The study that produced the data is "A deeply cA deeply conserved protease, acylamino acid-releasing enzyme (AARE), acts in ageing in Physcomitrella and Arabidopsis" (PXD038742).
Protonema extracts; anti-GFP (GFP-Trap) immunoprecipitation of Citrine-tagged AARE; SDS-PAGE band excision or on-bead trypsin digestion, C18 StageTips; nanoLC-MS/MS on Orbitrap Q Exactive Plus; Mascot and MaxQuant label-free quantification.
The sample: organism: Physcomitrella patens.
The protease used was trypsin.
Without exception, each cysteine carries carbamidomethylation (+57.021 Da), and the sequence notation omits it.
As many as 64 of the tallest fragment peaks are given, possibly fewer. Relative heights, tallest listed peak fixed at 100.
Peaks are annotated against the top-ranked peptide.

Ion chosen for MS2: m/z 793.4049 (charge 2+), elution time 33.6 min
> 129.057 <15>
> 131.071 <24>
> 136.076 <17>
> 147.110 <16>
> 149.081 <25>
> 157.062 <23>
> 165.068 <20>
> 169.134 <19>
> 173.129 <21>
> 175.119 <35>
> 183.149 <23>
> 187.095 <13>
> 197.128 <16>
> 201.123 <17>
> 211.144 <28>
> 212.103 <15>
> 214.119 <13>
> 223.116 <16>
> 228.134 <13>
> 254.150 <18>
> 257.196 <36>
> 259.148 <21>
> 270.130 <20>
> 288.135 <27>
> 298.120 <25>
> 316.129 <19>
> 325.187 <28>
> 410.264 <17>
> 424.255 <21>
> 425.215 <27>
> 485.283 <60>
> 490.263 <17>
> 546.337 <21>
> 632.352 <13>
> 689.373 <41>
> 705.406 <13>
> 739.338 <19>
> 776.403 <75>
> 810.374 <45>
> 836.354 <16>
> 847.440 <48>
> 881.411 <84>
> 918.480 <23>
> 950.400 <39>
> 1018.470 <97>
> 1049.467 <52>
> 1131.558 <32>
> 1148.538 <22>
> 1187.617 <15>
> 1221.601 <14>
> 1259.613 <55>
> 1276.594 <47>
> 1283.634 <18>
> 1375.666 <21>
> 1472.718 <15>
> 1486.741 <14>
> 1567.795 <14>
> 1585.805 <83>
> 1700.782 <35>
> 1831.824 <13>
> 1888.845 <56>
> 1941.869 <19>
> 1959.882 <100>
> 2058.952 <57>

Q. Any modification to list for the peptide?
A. None to report.

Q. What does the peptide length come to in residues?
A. Peptide length = 16 residues.

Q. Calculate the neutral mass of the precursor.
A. By the relation M = (m/z − 1.00728) × 2, M is 1584.795 Da.

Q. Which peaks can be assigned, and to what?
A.
175.119  y1
425.215  y3
739.338  y6
810.374  y7
881.411  y8
1018.470  y9
1131.558  y10
1259.613  y12
1486.741  y15
214.119  b3
705.406  b8
1585.805  precursor
228.134  int. GGI
136.076  imm. Y

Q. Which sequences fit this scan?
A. VGGIGALHAAAQDSYR
Probability correct: 99%
Other contenders: none

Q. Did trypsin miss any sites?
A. Zero.

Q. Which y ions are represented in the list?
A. y1, y3, y6, y7, y8, y9, y10, y12 and y15.

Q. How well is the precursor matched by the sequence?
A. The deviation from the calculated m/z of 793.4077 is -3.5 ppm.